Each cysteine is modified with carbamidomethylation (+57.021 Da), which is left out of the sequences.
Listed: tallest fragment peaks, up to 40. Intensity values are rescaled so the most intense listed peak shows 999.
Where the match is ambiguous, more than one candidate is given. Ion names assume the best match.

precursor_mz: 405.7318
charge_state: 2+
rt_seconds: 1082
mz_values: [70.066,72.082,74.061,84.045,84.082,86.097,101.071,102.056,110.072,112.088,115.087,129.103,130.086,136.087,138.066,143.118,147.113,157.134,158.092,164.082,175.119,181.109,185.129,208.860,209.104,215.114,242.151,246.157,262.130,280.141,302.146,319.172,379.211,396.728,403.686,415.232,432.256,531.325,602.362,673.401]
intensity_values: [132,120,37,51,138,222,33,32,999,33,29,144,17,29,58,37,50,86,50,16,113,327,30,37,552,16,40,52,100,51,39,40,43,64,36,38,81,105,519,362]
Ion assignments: 175.119 y1, 319.172 y3, 432.256 y4, 531.325 y5, 602.362 y6, 673.401 y7, 209.104 b2, 280.141 b3, 379.211 b4, 158.092 y1-NH3, 215.114 y2-NH3, 302.146 y3-NH3, 415.232 y4-NH3, 262.130 b3-H2O, 181.109 a2, 396.728 precursor-H2O++, 242.151 internal AAV, 72.082 immonium V, 86.097 immonium L/I, 110.072 immonium H, 112.088 immonium R-NH3
Sequences that fit:
- HAAVLSGR | 0.99
Mass error: -2.1 ppm

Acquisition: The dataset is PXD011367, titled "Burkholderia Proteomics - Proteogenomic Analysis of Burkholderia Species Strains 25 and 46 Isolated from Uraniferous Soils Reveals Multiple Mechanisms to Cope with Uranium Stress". The analysed material came from Burkholderia sp. H5.7(2011). Conditions of this sample: strain: SRS-46; genome: SAMN08567954; material: cells; treatment: uranyl nitrate; dose: 1000 µM uranium; time: 1 day; medium: 4 M medium with 0.04% yeast extract. The peptides come from proteins digested with trypsin. Acquired on Q Exactive.